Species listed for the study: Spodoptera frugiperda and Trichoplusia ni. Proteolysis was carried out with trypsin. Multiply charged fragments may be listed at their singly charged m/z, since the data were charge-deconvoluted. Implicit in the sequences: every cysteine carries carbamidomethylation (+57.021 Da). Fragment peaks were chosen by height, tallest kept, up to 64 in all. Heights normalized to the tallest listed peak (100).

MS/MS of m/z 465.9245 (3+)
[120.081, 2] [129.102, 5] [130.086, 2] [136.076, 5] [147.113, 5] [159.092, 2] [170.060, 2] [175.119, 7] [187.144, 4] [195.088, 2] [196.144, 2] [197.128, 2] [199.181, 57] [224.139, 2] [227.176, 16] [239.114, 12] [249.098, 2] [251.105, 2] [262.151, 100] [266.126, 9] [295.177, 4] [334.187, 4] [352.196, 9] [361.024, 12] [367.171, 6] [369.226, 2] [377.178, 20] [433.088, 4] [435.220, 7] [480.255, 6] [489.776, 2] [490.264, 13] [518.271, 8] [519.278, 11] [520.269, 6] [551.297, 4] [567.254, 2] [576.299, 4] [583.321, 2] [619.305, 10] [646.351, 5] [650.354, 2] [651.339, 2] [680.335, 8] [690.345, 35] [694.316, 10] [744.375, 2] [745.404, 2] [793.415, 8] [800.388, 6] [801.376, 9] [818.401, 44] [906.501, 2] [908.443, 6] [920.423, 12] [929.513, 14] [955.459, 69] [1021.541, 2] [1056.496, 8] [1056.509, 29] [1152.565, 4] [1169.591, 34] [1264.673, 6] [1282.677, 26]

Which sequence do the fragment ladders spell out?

Precursor m/z 465.9245 at 3+ works out to 1394.752 Da neutral mass.

y ladder, starting at 19.018 for water plus a proton, read from the C-terminus:
y1 175.119: +156.101 = R
y2 262.151: +87.032 = S
y3 377.178: +115.027 = a gap consistent with D
y4 490.264: +113.086 = L/I
y5 619.305: +129.041 = E
y6 690.345: +71.040 = A
y7 818.401: +128.056 = Q
y8 955.459: +137.058 = H
y9 1056.509: +101.050 = T
y10 1169.591: +113.082 = L/I
y11 1282.677: +113.086 = L/I
Step from the final y ion to the whole peptide (MH+): 113.08 = L/I

The b ladder begins at 1.007 (a proton) and is read from the N-terminus:
b2 227.176: +226.169 = a gap consistent with L/I + L/I
b(n) 906.501: +679.325 = an unresolved gap

These steps get as far as LLLTHQAEL(115.027 Da)SR, leaving the gaps open. Each L may be isoleucine.

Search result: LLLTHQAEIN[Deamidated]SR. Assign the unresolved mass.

N[Deamidated] weighs 115.027, for the gap of 115.027.
Peptide mass: 1394.752 Da (calculated).

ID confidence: almost certain
Assignments: 175.119 -> y1 | 262.151 -> y2 | 377.178 -> y3 | 490.264 -> y4 | 619.305 -> y5 | 690.345 -> y6 | 818.401 -> y7 | 955.459 -> y8 | 1056.509 -> y9 | 1169.591 -> y10 | 1282.677 -> y11 | 227.176 -> b2 | 906.501 -> b8 | 800.388 -> y7-H2O | 801.376 -> y7-NH3 | 1152.565 -> y10-NH3 | 576.299 -> y10-H2O++ | 1264.673 -> y11-H2O | 199.181 -> a2 | 239.114 -> int. TH | 266.126 -> int. HQ | 334.187 -> int. LTH-H2O | 352.196 -> int. LTH | 367.171 -> int. THQ | 480.255 -> int. LTHQ